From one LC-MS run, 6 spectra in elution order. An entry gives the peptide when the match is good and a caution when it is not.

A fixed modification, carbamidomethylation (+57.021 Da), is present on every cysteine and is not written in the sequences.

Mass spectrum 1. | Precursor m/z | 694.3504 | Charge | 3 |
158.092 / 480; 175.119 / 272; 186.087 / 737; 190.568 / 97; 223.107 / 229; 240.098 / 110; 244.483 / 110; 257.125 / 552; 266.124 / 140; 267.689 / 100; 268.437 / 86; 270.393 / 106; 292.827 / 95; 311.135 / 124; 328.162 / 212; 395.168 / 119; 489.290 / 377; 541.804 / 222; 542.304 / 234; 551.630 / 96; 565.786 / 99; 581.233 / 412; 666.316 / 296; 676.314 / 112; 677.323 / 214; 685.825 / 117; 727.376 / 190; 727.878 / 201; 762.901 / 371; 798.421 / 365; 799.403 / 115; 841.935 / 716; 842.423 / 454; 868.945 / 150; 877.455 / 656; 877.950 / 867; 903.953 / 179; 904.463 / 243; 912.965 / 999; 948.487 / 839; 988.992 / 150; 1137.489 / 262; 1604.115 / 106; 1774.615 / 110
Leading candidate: NAAAASAAANADKPGPVN(deam)GTRR
Est. probability: 90%
Next best: -
Elemental formula: C84H141N31O31 | Monoisotopic mass: 2080.0410 Da | Matched intensity: 72%
Ions assigned: [(175.119, "y1"), (489.290, "y4"), (541.804, "y10^2"), (727.376, "y14^2"), (762.901, "y15^2"), (798.421, "y16^2"), (841.935, "y17^2"), (877.455, "y18^2"), (912.965, "y19^2"), (948.487, "y20^2"), (186.087, "b2"), (257.125, "b3"), (328.162, "b4"), (868.945, "y18-NH3^2"), (903.953, "y19-H2O^2"), (904.463, "y19-NH3^2"), (240.098, "b3-NH3"), (311.135, "b4-NH3"), (158.092, "a2"), (542.304, "y10^2 isotope"), (727.878, "y14^2 isotope"), (877.950, "y18^2 isotope")]

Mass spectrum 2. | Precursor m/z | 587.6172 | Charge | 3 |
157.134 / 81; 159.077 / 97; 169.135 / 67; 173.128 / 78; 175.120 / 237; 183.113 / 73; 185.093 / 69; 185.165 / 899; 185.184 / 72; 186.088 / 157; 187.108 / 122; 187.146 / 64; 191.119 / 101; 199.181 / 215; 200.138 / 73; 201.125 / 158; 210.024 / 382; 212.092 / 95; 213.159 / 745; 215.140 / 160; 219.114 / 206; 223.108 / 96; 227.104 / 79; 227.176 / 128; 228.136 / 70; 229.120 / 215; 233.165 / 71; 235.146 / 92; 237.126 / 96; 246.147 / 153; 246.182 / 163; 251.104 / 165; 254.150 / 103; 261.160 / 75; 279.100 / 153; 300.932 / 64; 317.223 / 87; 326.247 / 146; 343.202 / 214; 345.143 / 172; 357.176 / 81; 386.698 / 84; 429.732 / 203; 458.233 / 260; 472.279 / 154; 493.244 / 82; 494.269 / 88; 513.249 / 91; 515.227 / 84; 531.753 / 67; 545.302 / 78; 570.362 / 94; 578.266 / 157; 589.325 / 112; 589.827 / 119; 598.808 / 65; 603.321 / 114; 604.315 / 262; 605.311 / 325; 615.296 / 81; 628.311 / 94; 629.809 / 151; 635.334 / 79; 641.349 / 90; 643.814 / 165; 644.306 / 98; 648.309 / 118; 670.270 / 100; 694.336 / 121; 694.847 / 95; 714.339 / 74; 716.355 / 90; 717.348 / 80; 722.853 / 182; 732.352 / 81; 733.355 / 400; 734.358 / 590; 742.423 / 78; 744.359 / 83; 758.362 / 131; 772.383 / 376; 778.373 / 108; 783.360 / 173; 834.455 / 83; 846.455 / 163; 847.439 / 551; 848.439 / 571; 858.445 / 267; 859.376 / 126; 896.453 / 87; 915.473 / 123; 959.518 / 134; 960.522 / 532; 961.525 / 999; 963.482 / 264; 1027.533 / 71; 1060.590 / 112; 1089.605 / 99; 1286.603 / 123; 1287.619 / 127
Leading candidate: KDIHFMPCSGLTGANL
Est. probability: 80%
Next best: KDIHFMPCSGLTGANI, 10%
The I/L forms fit the peaks equally well.
Ions assigned for the first candidate: [(246.147, "y2"), (494.269, "b4"), (641.349, "b5"), (772.383, "b6"), (386.698, "b6^2"), (515.227, "b8^2"), (1286.603, "b11"), (643.814, "b11^2"), (694.336, "b12^2"), (722.853, "b13^2"), (758.362, "b14^2"), (228.136, "y2-H2O"), (229.120, "y2-NH3"), (357.176, "y4-NH3"), (458.233, "y5-NH3"), (227.104, "b2-NH3"), (578.266, "b10-H2O^2"), (714.339, "b13-NH3^2")]

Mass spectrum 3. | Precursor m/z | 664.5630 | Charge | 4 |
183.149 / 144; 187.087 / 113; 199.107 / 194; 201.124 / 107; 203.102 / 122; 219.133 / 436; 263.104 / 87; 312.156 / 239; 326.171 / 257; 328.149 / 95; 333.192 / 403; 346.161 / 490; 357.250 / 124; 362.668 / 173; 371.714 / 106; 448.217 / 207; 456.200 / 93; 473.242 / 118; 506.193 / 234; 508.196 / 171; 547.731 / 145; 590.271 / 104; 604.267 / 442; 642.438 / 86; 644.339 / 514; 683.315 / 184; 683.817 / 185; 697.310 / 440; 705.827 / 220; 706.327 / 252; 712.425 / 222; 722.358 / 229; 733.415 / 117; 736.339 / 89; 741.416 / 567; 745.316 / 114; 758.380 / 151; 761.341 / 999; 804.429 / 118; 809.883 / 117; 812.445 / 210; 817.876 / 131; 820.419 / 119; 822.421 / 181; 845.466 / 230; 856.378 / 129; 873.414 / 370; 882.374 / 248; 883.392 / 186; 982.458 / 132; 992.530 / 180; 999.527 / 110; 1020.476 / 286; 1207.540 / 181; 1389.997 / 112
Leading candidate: YDTDHLHPDLWQIFDNPVDWK isolated at M+1
Est. probability: 99%
Next best: -
Elemental formula: C124H168N30O36 | Monoisotopic mass: 2653.2238 Da | Matched intensity: 45%
Ions assigned: [(333.192, "y2"), (448.217, "y3"), (644.339, "y5"), (758.380, "y6"), (873.414, "y7"), (1020.476, "y8"), (745.316, "b6"), (882.374, "b7"), (547.731, "b9^2"), (1207.540, "b10"), (604.267, "b10^2"), (697.310, "b11^2"), (761.341, "b12^2"), (817.876, "b13^2"), (736.339, "b18^3"), (856.378, "y7-NH3"), (263.104, "internal FD"), (312.156, "internal PVD"), (326.171, "internal PDL")]

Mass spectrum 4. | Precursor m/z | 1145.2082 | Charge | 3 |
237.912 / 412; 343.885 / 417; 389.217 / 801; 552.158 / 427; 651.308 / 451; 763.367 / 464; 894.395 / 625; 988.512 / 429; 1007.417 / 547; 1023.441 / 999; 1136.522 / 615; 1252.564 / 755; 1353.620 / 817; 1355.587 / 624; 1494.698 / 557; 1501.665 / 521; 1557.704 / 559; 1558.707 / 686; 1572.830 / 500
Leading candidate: LFQVSTLDAALSGN(deam)LSGAEGFTTQEDQEM(ox)LSR isolated at M+1
Est. probability: 30%
Next best: LFQVSTLDAALSGNLSGAEGFTTQEDQEM(ox)LSR isolated at M+2, 30%
The 1 Da shift has two readings: isotope or deamidation.
Ions assigned for the first candidate: [(651.308, "y5"), (894.395, "y7"), (1023.441, "y8"), (1252.564, "y10"), (1353.620, "y11"), (1557.704, "y13"), (389.217, "b3"), (1558.707, "y13 isotope")]

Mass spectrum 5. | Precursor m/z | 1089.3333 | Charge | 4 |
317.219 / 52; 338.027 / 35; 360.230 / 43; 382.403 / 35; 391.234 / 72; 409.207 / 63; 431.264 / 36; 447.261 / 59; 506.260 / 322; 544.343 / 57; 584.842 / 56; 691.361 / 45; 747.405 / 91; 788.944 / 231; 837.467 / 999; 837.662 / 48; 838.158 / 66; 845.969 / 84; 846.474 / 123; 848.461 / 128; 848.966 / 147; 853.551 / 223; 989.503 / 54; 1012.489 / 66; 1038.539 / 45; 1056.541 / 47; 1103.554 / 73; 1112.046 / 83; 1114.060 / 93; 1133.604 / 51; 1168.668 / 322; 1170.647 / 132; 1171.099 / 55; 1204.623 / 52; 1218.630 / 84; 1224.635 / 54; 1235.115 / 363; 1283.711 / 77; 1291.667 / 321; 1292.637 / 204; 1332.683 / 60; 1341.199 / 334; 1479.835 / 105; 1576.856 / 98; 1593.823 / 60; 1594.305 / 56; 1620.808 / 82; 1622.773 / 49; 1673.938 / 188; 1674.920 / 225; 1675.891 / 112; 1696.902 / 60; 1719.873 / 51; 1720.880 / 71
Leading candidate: VFLSPDLEHQLQNVVQELDLEIVPPPVDPSMPVILNIGK with a sodium ion in place of a proton (+21.982 Da) (unlocalised)
Est. probability: 40%
Next best: -
Ions assigned: [(317.219, "y3"), (431.264, "y4"), (544.343, "y5"), (853.551, "y8"), (1168.668, "y11"), (584.842, "y11^2"), (1283.711, "y12"), (1479.835, "y14"), (1576.856, "y15"), (788.944, "y15^2"), (1673.938, "y16"), (837.467, "y16^2"), (360.230, "b3"), (447.261, "b4"), (1038.539, "b9"), (1620.808, "b14"), (1719.873, "b15"), (1056.541, "b18^2"), (1114.060, "b19^2"), (1235.115, "b21^2"), (1291.667, "b22^2"), (1341.199, "b23^2"), (1593.823, "b28^2"), (1332.683, "b23-NH3^2"), (391.234, "internal VPPP"), (409.207, "internal PPVD"), (506.260, "internal PPPVD"), (1720.880, "b15 isotope")]

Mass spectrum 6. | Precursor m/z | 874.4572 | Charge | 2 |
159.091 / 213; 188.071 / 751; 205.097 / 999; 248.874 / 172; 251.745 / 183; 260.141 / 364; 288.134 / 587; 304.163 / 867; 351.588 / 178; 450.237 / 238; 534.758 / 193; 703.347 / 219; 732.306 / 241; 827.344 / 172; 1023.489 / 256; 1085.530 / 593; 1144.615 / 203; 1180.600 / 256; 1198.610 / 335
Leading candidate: TWITNSPVADLFVVW
Est. probability: 90%
Next best: -
Elemental formula: C85H122N18O22 | Monoisotopic mass: 1746.8981 Da | Matched intensity: 63% | Termini: one end was not made by the enzyme
Ions assigned: [(205.097, "y1"), (304.163, "y2"), (288.134, "b2"), (703.347, "b6"), (1085.530, "b10"), (1198.610, "b11"), (1180.600, "b11-H2O"), (260.141, "a2"), (159.091, "immonium W")]

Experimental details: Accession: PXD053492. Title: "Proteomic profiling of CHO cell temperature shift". The sample derives from Cricetulus griseus. The peptides result from digestion with trypsin. Measured on Orbitrap Eclipse (HCD).